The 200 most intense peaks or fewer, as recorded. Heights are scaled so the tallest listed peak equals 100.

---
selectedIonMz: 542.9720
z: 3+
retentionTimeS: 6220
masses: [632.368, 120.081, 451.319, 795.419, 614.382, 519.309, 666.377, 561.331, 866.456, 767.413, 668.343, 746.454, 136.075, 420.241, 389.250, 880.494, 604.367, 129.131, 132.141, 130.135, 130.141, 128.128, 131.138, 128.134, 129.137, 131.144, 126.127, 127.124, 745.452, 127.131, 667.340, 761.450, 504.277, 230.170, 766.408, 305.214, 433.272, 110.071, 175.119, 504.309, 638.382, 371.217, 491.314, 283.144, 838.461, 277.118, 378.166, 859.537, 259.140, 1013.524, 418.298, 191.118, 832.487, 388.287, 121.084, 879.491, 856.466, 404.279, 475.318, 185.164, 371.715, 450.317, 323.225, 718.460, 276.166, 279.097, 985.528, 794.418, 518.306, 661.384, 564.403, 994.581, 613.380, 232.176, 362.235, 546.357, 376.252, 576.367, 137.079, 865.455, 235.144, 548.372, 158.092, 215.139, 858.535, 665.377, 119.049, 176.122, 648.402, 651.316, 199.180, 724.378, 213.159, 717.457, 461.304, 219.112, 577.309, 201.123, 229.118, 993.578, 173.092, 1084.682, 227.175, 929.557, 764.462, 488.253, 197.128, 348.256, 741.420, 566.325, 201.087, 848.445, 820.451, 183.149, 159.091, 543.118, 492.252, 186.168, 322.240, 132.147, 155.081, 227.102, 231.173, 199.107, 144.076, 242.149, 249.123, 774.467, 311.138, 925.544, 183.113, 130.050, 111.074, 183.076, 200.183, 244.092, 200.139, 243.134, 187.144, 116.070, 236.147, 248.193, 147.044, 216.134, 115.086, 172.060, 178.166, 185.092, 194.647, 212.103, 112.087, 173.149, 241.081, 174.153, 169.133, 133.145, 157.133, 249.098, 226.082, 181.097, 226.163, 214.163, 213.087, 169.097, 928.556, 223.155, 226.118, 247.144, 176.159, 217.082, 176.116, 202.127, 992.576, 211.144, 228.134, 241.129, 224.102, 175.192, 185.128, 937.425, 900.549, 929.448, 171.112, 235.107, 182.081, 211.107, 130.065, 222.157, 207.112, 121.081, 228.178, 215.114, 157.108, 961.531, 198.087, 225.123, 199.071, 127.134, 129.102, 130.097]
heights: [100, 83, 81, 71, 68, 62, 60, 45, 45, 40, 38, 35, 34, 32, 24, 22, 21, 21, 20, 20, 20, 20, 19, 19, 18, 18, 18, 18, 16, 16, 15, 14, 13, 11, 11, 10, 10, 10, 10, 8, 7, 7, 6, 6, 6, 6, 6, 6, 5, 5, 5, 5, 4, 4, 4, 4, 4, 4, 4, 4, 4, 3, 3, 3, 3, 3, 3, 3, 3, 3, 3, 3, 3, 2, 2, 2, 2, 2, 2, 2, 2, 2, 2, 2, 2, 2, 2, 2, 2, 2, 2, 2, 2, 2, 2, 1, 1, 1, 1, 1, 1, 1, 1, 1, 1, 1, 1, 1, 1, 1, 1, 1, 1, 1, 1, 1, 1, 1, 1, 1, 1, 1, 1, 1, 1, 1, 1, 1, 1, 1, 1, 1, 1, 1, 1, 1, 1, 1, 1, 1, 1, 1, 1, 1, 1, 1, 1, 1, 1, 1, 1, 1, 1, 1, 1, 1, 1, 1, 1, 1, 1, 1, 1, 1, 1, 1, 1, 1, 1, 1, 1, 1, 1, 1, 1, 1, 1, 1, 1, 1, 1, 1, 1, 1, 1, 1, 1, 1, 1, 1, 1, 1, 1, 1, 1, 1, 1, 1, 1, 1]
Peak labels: 451.319 [y1] | 226.163 [y1++] | 614.382 [y2] | 761.450 [y3] | 832.487 [y4] | 961.531 [y5] | 420.241 [b1] | 519.309 [b2] | 666.377 [b3] | 795.419 [b4] | 866.456 [b5] | 1013.524 [b6] | 848.445 [b5-H2O] | 491.314 [a2] | 638.382 [a3] | 838.461 [a5] | 985.528 [a6] | 173.092 [int. EA-CO] | 183.076 [int. EA-H2O] | 191.118 [int. AF-CO] | 201.087 [int. EA] | 219.112 [int. AF] | 247.144 [int. VF] | 249.123 [int. FE-CO] | 277.118 [int. FE] | 283.144 [int. FY-CO] | 311.138 [int. FY] | 120.081 [imm(F)] | 136.075 [imm(Y)] | 305.214 [cleaved tag] | 126.127 [reporter] | 127.124 [reporter] | 127.131 [reporter] | 127.134 [reporter] | 128.128 [reporter] | 128.134 [reporter] | 129.131 [reporter] | 129.137 [reporter] | 130.135 [reporter] | 130.141 [reporter] | 131.138 [reporter] | 131.144 [reporter] | 132.141 [reporter] | 132.147 [reporter] | 133.145 [reporter] | 121.084 [imm(F) M+1] | 137.079 [imm(Y) M+1]
Best match: (+304.21)-DVFEAFYK(+304.21), probability 99%
Modified residues: a TMTpro tag on the N-terminus and a TMTpro tag on K8 | Calculated mass: 1625.8950 Da | Intensity explained: 58% | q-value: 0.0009 | Residues whose order the peaks leave open: none

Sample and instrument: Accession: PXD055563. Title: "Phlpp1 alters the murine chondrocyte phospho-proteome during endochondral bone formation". Organism of origin: Mus musculus. Sample conditions: material: chondrocytes; extract: total protein (unenriched); fraction: 12. Protein cleavage by trypsin. Instrument = Orbitrap Fusion Lumos.